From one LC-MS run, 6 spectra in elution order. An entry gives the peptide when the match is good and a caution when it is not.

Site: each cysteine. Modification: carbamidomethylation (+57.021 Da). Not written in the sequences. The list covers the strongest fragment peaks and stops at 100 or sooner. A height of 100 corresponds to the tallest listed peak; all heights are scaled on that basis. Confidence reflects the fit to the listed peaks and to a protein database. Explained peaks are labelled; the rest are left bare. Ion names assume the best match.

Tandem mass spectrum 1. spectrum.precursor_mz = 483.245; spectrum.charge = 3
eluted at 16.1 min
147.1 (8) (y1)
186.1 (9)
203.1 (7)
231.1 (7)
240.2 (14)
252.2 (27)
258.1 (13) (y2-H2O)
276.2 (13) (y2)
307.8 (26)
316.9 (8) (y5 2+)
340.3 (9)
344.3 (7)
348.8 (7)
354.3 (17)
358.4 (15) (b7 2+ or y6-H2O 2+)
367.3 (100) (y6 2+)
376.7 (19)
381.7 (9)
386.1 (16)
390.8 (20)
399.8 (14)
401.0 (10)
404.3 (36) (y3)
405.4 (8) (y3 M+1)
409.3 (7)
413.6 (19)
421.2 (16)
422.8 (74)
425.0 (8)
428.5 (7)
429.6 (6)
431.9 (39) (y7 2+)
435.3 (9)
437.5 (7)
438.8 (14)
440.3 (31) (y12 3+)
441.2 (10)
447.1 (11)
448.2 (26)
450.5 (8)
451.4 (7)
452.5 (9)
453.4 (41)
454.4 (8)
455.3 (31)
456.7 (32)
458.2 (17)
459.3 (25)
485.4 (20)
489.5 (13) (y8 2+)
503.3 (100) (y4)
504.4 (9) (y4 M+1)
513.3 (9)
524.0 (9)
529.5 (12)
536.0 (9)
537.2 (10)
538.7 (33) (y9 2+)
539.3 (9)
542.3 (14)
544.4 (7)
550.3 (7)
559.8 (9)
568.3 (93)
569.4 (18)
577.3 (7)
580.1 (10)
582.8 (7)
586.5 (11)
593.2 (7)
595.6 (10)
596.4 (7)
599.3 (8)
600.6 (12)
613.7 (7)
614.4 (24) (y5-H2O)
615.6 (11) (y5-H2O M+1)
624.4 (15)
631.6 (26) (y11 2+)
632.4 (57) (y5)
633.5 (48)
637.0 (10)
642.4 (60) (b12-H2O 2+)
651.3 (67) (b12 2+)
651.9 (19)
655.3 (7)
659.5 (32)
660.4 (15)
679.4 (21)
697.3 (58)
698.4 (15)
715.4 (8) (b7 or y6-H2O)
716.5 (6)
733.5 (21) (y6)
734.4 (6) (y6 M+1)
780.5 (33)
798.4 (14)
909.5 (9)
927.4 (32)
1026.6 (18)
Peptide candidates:
- EGGKVN[+0.9840]ETEVKEK - confident
Theoretical neutral mass: 1446.7202 Da | Bonds covered: 11 of 12

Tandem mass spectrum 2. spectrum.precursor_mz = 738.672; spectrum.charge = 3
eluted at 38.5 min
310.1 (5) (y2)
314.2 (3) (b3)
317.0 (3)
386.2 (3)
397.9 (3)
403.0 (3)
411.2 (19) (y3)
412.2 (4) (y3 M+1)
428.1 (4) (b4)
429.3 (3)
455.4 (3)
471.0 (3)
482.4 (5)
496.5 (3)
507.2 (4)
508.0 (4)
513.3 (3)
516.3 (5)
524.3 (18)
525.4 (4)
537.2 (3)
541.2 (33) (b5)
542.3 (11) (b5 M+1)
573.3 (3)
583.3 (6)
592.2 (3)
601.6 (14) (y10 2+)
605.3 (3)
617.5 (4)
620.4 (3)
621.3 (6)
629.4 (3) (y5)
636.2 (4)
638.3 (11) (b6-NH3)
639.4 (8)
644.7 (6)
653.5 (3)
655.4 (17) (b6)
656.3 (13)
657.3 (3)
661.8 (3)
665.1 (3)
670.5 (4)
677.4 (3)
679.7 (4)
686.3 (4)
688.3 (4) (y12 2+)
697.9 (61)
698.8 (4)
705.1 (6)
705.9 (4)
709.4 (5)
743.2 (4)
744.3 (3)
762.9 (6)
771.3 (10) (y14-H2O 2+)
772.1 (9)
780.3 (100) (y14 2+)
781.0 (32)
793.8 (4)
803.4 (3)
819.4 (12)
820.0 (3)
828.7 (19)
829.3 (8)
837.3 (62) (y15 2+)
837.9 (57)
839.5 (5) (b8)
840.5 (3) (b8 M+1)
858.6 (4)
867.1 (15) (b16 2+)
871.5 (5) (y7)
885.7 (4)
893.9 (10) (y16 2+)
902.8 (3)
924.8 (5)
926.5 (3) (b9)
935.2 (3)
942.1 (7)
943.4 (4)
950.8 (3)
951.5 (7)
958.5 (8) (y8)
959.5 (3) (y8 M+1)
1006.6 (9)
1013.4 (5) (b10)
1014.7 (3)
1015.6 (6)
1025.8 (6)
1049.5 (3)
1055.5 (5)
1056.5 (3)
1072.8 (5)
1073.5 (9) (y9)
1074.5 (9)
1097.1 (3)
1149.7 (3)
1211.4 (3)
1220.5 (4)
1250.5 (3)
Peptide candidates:
- NAQNINPSSSQN[+0.9840]SQNFATYK - fairly confident
Theoretical neutral mass: 2212.9985 Da | Bonds covered: 14 of 19

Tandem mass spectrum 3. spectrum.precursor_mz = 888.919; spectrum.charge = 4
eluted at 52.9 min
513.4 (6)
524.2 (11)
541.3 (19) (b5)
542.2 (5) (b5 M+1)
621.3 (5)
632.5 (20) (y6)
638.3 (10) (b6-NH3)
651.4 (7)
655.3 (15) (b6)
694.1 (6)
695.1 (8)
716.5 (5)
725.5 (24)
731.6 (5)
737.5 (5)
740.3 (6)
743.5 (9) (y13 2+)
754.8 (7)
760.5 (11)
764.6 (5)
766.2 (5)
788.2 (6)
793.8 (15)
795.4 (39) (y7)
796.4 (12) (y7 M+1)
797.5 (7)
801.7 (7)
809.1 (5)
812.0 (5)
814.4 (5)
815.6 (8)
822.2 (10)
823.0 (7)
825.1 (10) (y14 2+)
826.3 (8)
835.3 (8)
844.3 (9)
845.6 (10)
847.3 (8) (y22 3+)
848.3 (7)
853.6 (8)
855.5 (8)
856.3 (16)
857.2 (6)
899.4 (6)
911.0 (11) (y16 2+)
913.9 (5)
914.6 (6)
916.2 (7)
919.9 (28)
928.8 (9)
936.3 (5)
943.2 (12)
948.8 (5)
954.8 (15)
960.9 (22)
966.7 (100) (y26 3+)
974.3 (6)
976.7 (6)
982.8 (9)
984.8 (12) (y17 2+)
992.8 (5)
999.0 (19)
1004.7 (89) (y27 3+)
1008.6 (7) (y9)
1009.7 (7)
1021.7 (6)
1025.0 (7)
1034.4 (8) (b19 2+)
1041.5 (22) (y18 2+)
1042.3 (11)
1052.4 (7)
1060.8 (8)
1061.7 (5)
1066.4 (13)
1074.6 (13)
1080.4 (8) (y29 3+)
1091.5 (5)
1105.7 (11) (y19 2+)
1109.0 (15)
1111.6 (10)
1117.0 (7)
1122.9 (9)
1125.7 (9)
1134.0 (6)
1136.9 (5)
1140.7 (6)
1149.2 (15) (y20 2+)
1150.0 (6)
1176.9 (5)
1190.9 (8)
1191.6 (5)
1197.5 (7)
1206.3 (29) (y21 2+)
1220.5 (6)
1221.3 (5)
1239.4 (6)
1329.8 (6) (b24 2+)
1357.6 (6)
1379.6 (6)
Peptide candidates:
- NAQNINPSSSQNSQNFATYKEGYNVYGIESVK as its M+1 isotope - fairly confident
Theoretical neutral mass: 3550.6601 Da | Bonds covered: 16 of 31

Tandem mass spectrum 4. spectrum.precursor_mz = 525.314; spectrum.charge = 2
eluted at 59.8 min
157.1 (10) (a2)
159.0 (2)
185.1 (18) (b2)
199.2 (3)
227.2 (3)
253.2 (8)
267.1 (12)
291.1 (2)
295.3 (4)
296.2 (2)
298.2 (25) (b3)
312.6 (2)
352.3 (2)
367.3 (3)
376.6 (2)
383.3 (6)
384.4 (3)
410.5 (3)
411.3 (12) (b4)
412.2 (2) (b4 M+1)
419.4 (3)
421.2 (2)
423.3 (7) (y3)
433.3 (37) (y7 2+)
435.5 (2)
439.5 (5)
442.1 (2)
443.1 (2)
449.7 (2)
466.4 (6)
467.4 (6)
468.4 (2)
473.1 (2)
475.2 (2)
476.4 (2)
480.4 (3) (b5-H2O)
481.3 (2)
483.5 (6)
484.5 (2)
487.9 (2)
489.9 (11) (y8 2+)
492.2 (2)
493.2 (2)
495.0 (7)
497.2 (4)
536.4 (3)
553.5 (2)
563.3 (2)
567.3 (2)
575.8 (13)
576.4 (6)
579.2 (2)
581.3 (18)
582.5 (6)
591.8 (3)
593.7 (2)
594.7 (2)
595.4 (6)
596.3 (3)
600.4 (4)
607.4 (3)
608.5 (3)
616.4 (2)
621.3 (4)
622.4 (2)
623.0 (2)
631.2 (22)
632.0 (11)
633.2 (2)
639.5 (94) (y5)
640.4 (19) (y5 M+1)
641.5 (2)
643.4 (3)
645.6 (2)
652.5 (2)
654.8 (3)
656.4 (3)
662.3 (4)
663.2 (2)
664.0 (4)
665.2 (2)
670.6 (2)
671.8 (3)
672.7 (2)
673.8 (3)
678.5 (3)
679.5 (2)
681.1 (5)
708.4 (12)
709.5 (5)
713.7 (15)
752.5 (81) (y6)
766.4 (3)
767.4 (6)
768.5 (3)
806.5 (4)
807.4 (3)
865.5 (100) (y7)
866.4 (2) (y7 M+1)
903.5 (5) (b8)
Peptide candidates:
- ALLLST[+27.9949]YIK - leaning
- ALLLS[+27.9949]TYIK - doubtful
Same sequence; the site is what is uncertain.

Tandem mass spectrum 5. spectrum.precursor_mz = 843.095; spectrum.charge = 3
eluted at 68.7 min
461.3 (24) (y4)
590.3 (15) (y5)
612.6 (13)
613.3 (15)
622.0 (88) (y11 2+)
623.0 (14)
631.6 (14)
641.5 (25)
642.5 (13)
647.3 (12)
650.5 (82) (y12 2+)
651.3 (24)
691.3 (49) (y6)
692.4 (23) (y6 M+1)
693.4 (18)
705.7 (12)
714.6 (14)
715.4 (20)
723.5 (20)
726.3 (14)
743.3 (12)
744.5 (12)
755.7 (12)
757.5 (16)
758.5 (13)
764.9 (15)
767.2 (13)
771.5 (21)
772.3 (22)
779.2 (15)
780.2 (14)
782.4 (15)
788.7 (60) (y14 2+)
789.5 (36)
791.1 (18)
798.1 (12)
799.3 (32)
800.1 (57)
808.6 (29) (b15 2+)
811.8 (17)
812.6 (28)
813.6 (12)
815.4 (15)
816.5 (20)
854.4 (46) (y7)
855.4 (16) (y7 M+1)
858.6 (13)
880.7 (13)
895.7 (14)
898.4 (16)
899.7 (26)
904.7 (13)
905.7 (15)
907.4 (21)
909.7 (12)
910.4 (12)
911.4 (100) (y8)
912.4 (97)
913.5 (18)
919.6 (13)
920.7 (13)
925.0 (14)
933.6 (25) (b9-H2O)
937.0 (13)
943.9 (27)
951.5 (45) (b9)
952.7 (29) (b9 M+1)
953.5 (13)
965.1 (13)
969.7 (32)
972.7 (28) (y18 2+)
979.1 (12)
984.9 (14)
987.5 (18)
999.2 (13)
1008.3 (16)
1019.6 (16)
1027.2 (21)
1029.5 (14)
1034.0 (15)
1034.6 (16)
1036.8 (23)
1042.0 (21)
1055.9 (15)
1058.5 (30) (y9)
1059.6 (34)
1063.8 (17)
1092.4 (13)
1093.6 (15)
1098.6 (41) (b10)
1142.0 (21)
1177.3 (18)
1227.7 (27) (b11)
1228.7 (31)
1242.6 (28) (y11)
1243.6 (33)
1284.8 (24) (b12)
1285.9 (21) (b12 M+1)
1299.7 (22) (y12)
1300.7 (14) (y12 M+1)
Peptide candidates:
- EVLKLPTAVFEGPSFGYTEQSAR as its M+1 isotope - doubtful

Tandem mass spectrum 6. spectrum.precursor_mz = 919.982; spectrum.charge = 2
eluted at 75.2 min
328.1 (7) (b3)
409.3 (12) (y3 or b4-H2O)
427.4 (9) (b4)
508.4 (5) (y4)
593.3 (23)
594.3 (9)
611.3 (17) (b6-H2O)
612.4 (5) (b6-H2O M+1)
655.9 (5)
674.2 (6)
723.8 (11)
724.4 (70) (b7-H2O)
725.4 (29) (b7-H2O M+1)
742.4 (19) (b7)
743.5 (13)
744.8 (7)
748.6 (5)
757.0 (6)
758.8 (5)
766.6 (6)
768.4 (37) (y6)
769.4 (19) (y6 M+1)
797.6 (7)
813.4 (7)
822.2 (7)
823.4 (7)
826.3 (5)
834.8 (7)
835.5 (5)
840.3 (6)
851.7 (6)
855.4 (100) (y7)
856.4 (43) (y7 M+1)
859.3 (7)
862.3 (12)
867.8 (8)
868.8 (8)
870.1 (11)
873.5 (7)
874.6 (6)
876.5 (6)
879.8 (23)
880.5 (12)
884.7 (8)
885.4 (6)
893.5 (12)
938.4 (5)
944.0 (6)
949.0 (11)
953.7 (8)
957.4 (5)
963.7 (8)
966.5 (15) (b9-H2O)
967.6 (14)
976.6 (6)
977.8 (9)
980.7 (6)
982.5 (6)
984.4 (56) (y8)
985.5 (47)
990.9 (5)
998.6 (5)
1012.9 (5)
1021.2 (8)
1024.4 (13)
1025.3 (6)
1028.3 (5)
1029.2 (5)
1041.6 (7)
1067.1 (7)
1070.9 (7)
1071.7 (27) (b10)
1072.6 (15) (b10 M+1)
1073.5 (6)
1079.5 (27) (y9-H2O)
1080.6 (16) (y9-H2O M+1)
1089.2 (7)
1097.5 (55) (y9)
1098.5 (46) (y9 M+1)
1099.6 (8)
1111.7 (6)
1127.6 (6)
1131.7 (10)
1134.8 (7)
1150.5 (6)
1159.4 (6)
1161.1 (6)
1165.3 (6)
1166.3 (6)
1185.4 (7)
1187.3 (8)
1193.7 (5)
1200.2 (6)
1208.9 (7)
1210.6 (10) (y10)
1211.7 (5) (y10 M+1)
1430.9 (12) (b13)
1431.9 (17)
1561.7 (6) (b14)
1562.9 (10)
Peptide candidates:
- [+27.9949]-TVVVTTILESPYVMMK - leaning
- T[+27.9949]VVVTTILESPYVMMK - doubtful
Same sequence; the site is what is uncertain.

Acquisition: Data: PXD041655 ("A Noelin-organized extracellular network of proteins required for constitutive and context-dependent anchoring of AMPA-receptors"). The study's record names Mus musculus and Rattus norvegicus. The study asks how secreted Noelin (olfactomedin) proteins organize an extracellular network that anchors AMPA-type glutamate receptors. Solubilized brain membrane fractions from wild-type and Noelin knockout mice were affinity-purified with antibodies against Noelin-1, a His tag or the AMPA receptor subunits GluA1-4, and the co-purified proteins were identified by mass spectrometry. Brain membranes solubilized in ComplexioLyte buffers, immunoprecipitated, run briefly on SDS-PAGE, silver-stained lanes cut into 2-3 sections, in-gel trypsin digestion; nanoLC C18 acetic acid/acetonitrile gradient, Orbitrap Elite positive mode, top-10 CID. Proteolysis: trypsin. Peptides were fragmented with CID. Low-resolution MS/MS; allow 0.5 m/z on fragment masses.